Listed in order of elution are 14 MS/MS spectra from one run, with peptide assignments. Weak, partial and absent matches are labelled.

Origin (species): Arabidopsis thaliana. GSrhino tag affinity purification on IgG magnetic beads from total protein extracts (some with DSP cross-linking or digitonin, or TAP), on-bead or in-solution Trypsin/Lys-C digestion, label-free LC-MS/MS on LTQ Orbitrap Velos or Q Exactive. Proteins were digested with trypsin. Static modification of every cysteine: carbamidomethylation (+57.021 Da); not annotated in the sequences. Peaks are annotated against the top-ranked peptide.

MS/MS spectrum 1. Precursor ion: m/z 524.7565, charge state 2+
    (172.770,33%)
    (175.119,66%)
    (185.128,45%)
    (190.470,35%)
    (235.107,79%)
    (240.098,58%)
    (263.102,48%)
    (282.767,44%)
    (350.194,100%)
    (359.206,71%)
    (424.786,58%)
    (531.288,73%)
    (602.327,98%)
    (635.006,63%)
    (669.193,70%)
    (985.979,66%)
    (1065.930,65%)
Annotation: 175.119 -> y1, 235.107 -> a2, 263.102 -> b2, 350.194 -> y7(2+), 359.206 -> y3, 531.288 -> y5, 602.327 -> y6
Matches:
* FDSPATAPSR - 99%
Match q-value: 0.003
Observed mass: 1047.498 Da

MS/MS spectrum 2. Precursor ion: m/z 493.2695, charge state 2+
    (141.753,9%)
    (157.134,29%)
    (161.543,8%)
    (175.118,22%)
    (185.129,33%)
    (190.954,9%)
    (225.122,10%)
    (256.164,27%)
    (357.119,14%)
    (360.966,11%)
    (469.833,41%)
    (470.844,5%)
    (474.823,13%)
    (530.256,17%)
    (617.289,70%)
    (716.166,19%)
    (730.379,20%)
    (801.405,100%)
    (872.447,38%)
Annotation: 157.134 -> a2, 175.118 -> y1, 185.129 -> b2, 256.164 -> b3, 530.256 -> y4, 617.289 -> y5, 730.379 -> y6, 801.405 -> y7, 872.447 -> y8
Matches:
* IAALSPEER - 99%
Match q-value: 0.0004
Observed mass: 984.524 Da

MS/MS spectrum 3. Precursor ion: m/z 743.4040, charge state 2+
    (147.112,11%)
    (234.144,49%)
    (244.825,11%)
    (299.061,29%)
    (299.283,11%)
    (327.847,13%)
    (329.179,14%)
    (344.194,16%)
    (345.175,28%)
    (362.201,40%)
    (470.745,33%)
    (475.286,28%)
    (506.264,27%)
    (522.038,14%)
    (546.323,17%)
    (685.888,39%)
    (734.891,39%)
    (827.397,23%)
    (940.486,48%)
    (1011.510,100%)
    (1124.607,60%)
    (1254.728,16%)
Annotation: 147.112 -> y1, 234.144 -> y2, 329.179 -> internal-LQS, 344.194 -> y3-H2O, 345.175 -> y3-NH3, 362.201 -> y3, 470.745 -> b8(2+), 475.286 -> y4, 506.264 -> b9(2+), 546.323 -> y5, 685.888 -> y12(2+), 734.891 -> p-NH3(2+), 827.397 -> b7, 940.486 -> b8, 1011.510 -> b9, 1124.607 -> b10
Matches:
* DAQRNELLALQSK - 99%
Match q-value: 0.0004
Observed mass: 1484.793 Da

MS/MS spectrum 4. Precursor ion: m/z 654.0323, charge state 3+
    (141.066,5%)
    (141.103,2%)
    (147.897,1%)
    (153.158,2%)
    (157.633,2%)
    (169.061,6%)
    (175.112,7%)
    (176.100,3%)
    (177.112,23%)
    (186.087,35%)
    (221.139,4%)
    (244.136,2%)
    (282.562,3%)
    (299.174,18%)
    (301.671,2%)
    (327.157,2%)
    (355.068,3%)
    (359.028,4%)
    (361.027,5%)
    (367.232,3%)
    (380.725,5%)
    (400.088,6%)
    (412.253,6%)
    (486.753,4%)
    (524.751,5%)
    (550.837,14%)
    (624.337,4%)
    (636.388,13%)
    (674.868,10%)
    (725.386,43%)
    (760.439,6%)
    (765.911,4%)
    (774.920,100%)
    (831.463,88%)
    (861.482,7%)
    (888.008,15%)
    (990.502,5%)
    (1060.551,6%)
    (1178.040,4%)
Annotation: 169.061 -> b2-NH3, 186.087 -> b2, 299.174 -> b3, 380.725 -> y6(2+), 412.253 -> b4, 624.337 -> y11(2+), 674.868 -> y12(2+), 725.386 -> y13(2+), 760.439 -> y6, 765.911 -> y14-H2O(2+), 774.920 -> y14(2+), 831.463 -> y15(2+), 888.008 -> y16(2+), 1060.551 -> y9-NH3
Matches:
* ANIIVTTAVTTDTTNLRR - 90%
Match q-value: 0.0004
Observed mass: 1959.075 Da

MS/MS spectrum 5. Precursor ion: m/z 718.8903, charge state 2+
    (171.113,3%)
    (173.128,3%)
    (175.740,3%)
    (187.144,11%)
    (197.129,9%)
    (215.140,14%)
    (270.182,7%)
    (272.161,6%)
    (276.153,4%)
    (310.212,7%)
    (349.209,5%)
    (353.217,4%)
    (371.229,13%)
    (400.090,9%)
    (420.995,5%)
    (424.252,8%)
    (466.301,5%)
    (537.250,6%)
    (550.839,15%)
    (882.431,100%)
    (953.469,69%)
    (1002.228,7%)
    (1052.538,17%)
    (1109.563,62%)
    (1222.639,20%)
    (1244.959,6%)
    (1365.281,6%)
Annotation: 171.113 -> internal-IG, 187.144 -> a2, 197.129 -> b2-H2O, 215.140 -> b2, 270.182 -> internal-IGV, 272.161 -> internal-TIG, 310.212 -> b3-H2O, 371.229 -> internal-TIGV, 466.301 -> b5-H2O, 882.431 -> y8, 953.469 -> y9, 1052.538 -> y10, 1109.563 -> y11, 1222.639 -> y12
Matches:
* ITIGVAPTFSSTSR - 90%
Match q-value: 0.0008
Observed mass: 1435.766 Da

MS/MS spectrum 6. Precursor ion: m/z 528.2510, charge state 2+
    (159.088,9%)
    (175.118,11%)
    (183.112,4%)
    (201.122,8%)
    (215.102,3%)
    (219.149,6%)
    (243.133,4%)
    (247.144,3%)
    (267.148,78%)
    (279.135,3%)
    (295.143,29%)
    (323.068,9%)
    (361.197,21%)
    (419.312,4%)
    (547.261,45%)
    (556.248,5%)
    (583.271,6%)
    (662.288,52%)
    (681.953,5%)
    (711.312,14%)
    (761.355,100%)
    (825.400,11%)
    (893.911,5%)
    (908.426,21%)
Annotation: 175.118 -> y1, 215.102 -> internal-VD, 219.149 -> internal-FV-CO, 247.144 -> internal-FV, 267.148 -> a2, 295.143 -> b2, 361.197 -> y2, 547.261 -> y4, 662.288 -> y5, 761.355 -> y6, 908.426 -> y7
Matches:
* FFVDGEWR - 99%
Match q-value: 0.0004
Observed mass: 1054.487 Da

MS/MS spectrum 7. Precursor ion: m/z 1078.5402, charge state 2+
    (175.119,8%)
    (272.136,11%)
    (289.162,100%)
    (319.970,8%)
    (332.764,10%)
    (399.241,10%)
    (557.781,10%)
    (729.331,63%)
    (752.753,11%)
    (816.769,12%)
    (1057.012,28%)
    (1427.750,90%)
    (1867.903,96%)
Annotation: 175.119 -> y1, 272.136 -> y2-NH3, 289.162 -> y2, 729.331 -> b6, 1427.750 -> y12, 1867.903 -> b16
Matches:
* NRTQNDGTVTYYLILDNR - 60%
Observed mass: 2155.066 Da

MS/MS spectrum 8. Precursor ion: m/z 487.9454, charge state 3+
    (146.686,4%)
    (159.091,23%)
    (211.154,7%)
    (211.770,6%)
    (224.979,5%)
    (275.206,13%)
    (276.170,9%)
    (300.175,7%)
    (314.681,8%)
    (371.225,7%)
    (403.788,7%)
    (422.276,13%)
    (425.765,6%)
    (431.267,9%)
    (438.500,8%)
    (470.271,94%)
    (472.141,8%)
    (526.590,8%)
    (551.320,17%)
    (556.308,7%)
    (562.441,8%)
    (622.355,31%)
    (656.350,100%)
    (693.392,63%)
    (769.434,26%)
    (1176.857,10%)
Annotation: 159.091 -> imm(W), 275.206 -> y2, 276.170 -> internal-FK, 422.276 -> y3, 470.271 -> b4, 551.320 -> y4, 622.355 -> y5, 656.350 -> b5, 693.392 -> y6, 769.434 -> b6
Matches:
* RVVDWLAAEFKK - 99%
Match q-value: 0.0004
Observed mass: 1460.814 Da

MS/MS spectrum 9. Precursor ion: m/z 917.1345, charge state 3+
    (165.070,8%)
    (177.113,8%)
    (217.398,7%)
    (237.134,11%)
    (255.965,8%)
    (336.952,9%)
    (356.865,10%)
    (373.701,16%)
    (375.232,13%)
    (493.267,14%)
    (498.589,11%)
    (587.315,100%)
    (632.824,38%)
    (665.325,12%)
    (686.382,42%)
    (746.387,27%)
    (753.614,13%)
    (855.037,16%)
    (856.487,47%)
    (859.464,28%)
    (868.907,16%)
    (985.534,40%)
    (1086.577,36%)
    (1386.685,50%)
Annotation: 237.134 -> b2, 373.701 -> b7(2+), 375.232 -> y3, 493.267 -> y9(2+), 587.315 -> y5, 632.824 -> b12(2+), 665.325 -> y12(2+), 686.382 -> y6, 746.387 -> b7, 856.487 -> y8, 859.464 -> b8, 985.534 -> y9, 1086.577 -> y10, 1386.685 -> y13
Matches:
* HVSHSVVLGSFNVGDQTEGIVPDLSR - 90%
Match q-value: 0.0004
Observed mass: 2748.382 Da

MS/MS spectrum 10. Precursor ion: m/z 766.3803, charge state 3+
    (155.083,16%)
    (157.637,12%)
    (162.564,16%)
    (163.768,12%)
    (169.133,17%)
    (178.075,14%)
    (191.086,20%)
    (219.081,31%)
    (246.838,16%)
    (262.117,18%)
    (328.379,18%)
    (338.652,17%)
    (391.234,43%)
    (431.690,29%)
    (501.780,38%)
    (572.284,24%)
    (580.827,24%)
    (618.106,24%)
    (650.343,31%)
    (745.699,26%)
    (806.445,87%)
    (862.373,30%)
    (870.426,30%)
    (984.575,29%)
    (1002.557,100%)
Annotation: 191.086 -> a2, 219.081 -> b2, 262.117 -> internal-FN, 391.234 -> y3, 501.780 -> y10(2+), 650.343 -> y6, 806.445 -> y8, 862.373 -> b8, 1002.557 -> y10
Matches:
* M[Oxidation]AGPFQDVAFNTPVGVTSAPFK - 90%
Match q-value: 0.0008
Taxon: Arabidopsis thaliana
Observed mass: 2296.119 Da

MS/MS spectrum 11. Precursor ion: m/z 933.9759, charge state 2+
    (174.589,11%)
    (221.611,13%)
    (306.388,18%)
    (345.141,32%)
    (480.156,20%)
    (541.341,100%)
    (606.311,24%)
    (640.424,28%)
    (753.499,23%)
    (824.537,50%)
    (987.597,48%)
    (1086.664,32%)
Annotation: 345.141 -> b3, 541.341 -> y5, 640.424 -> y6, 753.499 -> y7, 824.537 -> y8, 987.597 -> y9, 1086.664 -> y10
Matches:
* TQDCFEVYALVPGLVR - 90%
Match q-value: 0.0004
Observed mass: 1865.937 Da

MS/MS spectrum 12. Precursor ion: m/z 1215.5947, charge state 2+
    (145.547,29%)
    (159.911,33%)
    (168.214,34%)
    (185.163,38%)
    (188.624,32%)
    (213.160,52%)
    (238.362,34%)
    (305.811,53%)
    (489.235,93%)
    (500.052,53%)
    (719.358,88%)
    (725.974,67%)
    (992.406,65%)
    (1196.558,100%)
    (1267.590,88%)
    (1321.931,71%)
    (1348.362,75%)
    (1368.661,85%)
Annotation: 185.163 -> a2, 213.160 -> b2, 489.235 -> y5, 719.358 -> y7, 1196.558 -> y11, 1267.590 -> y12, 1368.661 -> y13
Matches:
* VLDVGSGTGYLTACFAVMVGAEGR - 90%
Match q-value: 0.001
Taxon: Arabidopsis thaliana
Observed mass: 2429.175 Da

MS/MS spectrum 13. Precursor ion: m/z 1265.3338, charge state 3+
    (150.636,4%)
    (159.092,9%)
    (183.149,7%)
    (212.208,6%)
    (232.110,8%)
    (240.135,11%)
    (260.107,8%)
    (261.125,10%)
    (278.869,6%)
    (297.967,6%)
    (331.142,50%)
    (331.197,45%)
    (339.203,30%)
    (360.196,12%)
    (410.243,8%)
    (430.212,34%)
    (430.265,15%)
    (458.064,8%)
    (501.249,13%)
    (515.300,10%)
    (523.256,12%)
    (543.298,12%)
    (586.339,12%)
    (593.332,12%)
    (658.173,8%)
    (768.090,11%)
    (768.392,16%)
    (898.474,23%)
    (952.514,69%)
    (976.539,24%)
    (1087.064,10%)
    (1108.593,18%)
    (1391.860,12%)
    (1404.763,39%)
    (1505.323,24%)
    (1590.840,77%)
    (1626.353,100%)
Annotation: 232.110 -> internal-CV-CO, 260.107 -> internal-CV, 261.125 -> internal-PY, 331.142 -> b3, 331.197 -> y3, 430.212 -> b4, 430.265 -> y4, 515.300 -> a5, 523.256 -> internal-PYVY, 543.298 -> b5, 593.332 -> y5, 898.474 -> b9, 952.514 -> y8, 1108.593 -> y10, 1505.323 -> y27(2+), 1590.840 -> y29(2+), 1626.353 -> y30(2+)
Matches:
* GLCVIAGNISPIDVITHLPILCEEAGVPYVYVPSK - 90%
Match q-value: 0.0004
Taxon: Arabidopsis thaliana
Observed mass: 3792.980 Da

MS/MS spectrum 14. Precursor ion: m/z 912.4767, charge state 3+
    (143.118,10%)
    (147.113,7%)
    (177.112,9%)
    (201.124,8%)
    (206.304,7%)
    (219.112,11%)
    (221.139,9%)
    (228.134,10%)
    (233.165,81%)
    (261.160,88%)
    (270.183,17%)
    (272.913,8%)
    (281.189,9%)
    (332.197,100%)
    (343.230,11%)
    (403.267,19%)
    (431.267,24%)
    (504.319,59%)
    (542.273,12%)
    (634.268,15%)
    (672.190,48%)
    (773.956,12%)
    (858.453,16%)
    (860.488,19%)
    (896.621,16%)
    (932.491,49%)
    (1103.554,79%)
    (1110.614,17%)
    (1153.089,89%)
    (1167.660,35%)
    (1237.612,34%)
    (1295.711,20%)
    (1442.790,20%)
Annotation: 147.113 -> y1, 219.112 -> internal-FA, 228.134 -> internal-NL, 233.165 -> a2, 261.160 -> b2, 270.183 -> internal-AVV, 332.197 -> b3, 403.267 -> a4, 431.267 -> b4, 504.319 -> y4, 858.453 -> y14(2+), 860.488 -> y7, 1103.554 -> y18(2+), 1153.089 -> y19(2+), 1167.660 -> y10, 1295.711 -> y11, 1442.790 -> y12
Matches:
* LFAVVDDIFCLFQGHIENLPFLK - 99%
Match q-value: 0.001
Observed mass: 2734.408 Da